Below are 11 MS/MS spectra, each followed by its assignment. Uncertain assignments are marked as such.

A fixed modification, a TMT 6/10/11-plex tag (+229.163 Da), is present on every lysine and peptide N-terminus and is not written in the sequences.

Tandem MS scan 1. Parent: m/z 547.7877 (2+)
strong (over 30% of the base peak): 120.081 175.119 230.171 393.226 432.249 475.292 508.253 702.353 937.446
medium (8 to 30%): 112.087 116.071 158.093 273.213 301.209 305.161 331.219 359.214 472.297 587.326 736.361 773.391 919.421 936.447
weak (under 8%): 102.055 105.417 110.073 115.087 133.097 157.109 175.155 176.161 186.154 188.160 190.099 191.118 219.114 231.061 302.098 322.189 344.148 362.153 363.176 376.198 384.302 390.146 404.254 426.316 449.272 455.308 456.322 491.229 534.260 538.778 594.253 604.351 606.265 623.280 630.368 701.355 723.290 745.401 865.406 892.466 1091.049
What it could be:
1. ELDDAFR [0.90]
Assigned peaks:
immonium E 102.055
immonium R-NH3 112.087
immonium F 120.081
y1-H2O 157.109
y1-NH3 158.093
y1 175.119
int AF-CO 191.118
int AF 219.114
cleaved tag 230.171
int DD 231.061
int DDA 302.098
y2-NH3 305.161
y2 322.189
a1 331.219
int LDD 344.148
b1 359.214
y3-NH3 376.198
y3 393.226
b2 472.297
y4-NH3 491.229
y4 508.253
b3 587.326
y5 623.280
b4 702.353
y6 736.361
b5 773.391

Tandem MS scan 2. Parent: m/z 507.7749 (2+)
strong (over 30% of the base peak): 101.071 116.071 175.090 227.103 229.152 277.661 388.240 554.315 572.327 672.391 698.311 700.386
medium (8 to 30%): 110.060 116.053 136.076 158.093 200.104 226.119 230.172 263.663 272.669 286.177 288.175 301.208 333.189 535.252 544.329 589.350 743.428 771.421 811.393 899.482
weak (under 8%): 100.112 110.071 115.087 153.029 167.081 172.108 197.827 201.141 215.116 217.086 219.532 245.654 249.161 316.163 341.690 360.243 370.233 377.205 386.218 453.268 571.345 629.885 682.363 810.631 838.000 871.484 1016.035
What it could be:
1. ASPSQAQP [0.85]
Assigned peaks:
immonium Q 101.071
y1 116.071
int QA-CO 172.108
int QA 200.104
y2-H2O 226.119
y2-NH3 227.103
cleaved tag 230.172
b1 301.208
a2 360.243
b2-H2O 370.233
b2 388.240
a4 544.329
b4-H2O 554.315
b4 572.327
a5 672.391
b5 700.386
a6 743.428
b6 771.421
a7 871.484
b7 899.482

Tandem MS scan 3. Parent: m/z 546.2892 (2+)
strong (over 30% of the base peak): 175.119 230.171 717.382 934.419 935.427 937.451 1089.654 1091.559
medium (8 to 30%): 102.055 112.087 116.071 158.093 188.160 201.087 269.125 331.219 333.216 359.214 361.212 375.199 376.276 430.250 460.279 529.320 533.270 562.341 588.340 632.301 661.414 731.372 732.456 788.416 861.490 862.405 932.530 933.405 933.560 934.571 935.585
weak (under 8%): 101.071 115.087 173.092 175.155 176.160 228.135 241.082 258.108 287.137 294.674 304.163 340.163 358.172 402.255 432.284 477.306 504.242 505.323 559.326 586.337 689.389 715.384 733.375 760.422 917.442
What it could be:
1. MVQEAER [0.85]
Assigned peaks:
immonium Q 101.071
immonium E 102.055
immonium R-NH3 112.087
y1-NH3 158.093
y1 175.119
cleaved tag 230.171
y2-NH3 287.137
y2 304.163
a1 333.216
y3-NH3 358.172
b1 361.212
y3 375.199
a2 432.284
b2 460.279
y4 504.242
b3 588.340
y5 632.301
a4 689.389
b4 717.382
y6 731.372
a5 760.422
b5 788.416

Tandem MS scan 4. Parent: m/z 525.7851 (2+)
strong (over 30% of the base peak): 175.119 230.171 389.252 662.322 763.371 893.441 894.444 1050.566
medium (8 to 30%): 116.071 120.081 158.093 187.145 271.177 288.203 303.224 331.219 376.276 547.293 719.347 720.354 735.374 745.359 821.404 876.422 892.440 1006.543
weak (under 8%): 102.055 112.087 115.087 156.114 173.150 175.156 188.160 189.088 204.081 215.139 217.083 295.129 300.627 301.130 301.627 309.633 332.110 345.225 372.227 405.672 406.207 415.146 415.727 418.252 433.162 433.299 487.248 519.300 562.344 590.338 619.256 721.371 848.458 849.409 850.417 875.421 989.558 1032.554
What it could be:
1. TSEDTIR [0.80]
Assigned peaks:
immonium E 102.055
immonium R-NH3 112.087
y1-NH3 158.093
y1 175.119
int TI-CO 187.145
int SE-CO 189.088
int TI 215.139
int SE 217.083
cleaved tag 230.171
y2-NH3 271.177
y2 288.203
a1 303.224
b1 331.219
int SED 332.110
y3-NH3 372.227
y3 389.252
b2 418.252
y4-NH3 487.248
a3 519.300
b3 547.293
b4 662.322
y6 720.354
a5 735.374
b5-H2O 745.359
b5 763.371
parent 1050.566

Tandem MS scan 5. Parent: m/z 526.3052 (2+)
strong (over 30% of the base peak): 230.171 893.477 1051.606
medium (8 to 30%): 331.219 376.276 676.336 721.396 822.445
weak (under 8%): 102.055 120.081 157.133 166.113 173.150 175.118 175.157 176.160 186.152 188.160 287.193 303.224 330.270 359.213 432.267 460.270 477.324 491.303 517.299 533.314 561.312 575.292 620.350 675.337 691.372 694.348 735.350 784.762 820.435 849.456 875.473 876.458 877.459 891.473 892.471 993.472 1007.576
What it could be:
1. TTSTTRR [0.80]
Assigned peaks:
y1 175.118
cleaved tag 230.171
a1 303.224
b1 331.219
b2 432.267
a3 491.303
parent-H2O²⁺ 517.299
y4 533.314
b4 620.350
b5 721.396
parent 1051.606

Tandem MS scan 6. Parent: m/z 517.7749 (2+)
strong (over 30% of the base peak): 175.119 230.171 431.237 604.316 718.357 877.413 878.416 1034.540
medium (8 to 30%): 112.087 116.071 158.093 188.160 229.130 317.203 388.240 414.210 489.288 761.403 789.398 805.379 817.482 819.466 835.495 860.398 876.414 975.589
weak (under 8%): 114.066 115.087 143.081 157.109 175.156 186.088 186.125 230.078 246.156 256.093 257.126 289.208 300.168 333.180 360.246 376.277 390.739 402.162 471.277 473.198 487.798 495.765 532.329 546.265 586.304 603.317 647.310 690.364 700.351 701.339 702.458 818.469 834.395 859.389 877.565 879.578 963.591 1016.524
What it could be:
1. SATDNAAR [0.95]
Assigned peaks:
immonium R-NH3 112.087
int AA-CO 115.087
int AA 143.081
y1-H2O 157.109
y1-NH3 158.093
y1 175.119
int NA 186.088
y2-NH3 229.130
int DN 230.078
cleaved tag 230.171
y2 246.156
int NAA 257.126
a1 289.208
y3-NH3 300.168
b1 317.203
a2 360.246
b2 388.240
int ATDN 402.162
y4-NH3 414.210
y4 431.237
b3-H2O 471.277
b3 489.288
y5 546.265
b4-H2O 586.304
b4 604.316
y6 647.310
a5 690.364
b5-H2O 700.351
b5 718.357
a6 761.403
b6 789.398
parent 1034.540

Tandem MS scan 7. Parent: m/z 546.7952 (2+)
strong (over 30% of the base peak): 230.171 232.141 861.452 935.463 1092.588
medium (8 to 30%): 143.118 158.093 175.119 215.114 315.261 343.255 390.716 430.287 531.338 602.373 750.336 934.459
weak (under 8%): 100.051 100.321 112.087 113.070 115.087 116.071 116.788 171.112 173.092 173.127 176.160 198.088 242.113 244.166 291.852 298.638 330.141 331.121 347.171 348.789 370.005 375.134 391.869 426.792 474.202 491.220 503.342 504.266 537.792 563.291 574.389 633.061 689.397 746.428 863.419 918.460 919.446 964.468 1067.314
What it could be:
1. ISTASGDGR [0.95]
Assigned peaks:
immonium R-NH3 112.087
y1-NH3 158.093
int TA 173.092
y1 175.119
y2-NH3 215.114
cleaved tag 230.171
y2 232.141
a1 315.261
y3-NH3 330.141
b1 343.255
y3 347.171
b2 430.287
y5 491.220
a3 503.342
b3 531.338
parent-H2O²⁺ 537.792
b4 602.373
b5 689.397
b6 746.428
y8 750.336
b7 861.452
parent 1092.588

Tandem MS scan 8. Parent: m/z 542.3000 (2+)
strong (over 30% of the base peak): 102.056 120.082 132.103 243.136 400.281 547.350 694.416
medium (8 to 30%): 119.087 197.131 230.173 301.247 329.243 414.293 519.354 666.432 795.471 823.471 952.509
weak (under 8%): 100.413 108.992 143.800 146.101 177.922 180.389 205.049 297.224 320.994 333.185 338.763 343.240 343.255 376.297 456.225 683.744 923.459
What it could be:
1. VAFFEEL [0.80]
Assigned peaks:
immonium E 102.056
immonium F 120.082
y1 132.103
cleaved tag 230.173
y2-H2O 243.136
a1 301.247
b1 329.243
b2 400.281
a3 519.354
b3 547.350
b4 694.416
a5 795.471
b5 823.471
b6 952.509

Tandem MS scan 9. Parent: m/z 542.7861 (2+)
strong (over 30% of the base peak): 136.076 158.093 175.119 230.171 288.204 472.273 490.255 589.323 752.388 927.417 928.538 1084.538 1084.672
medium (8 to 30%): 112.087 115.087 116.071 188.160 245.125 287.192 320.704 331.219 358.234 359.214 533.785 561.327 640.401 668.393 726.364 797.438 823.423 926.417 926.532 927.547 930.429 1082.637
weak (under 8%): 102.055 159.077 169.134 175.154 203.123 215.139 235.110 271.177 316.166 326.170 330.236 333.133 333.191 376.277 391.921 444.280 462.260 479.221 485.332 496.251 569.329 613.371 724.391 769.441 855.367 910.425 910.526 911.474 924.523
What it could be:
1. EMVYASR [0.75]
Assigned peaks:
immonium E 102.055
immonium R-NH3 112.087
immonium Y 136.076
y1-NH3 158.093
y1 175.119
cleaved tag 230.171
y2-NH3 245.125
y3-NH3 316.166
a1 331.219
y3 333.191
b1 359.214
a2 462.260
y4-NH3 479.221
b2 490.255
y4 496.251
parent-H2O²⁺ 533.785
a3 561.327
b3 589.323
a4 724.391
y6 726.364
b4 752.388
b5 823.423

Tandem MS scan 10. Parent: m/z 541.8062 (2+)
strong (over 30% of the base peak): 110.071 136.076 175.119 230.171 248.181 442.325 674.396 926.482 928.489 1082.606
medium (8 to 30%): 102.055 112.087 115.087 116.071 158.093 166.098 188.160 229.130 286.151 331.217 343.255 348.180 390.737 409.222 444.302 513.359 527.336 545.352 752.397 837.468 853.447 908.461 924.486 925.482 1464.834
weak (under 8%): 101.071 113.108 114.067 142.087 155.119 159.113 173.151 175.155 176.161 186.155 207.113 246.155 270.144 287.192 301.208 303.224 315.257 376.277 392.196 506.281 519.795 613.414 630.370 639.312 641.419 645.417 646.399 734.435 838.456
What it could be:
1. TITEYAR [0.80]
Assigned peaks:
immonium E 102.055
immonium R-NH3 112.087
immonium Y 136.076
y1-NH3 158.093
y1 175.119
y2-NH3 229.130
cleaved tag 230.171
y2 246.155
a1 303.224
b1 331.217
y3-NH3 392.196
y3 409.222
b2 444.302
b3-H2O 527.336
b3 545.352
y5 639.312
a4 646.399
b4 674.396
y6 752.397
b5 837.468
parent 1082.606

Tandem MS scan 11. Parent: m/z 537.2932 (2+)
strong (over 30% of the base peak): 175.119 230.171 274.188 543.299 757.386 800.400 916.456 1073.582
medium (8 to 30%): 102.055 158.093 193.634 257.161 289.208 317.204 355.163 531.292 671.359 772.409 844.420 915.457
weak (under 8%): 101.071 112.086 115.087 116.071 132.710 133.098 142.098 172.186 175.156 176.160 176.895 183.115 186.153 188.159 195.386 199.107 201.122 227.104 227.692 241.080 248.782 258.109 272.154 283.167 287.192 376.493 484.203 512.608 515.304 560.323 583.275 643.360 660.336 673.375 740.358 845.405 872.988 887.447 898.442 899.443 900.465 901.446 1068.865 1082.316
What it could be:
1. SPEQEVR [0.85]
Assigned peaks:
immonium Q 101.071
immonium E 102.055
immonium R-NH3 112.086
y1-NH3 158.093
y1 175.119
int PE-CO 199.107
int PE 227.104
cleaved tag 230.171
y2-NH3 257.161
int EQ 258.109
y2 274.188
a1 289.208
b1 317.204
int PEQ 355.163
int PEQE 484.203
a3 515.304
y4 531.292
b3 543.299
int PEQEV 583.275
a4 643.360
y5 660.336
b4 671.359
y6-NH3 740.358
y6 757.386
a5 772.409
b5 800.400
parent 1073.582

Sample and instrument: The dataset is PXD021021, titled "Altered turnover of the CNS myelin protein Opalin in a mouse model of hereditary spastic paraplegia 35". The sample derives from Mus musculus. The peptides come from proteins digested with trypsin. Instrument: LTQ Orbitrap Velos. The software merged each recognised isotope cluster into one peak at charge 1.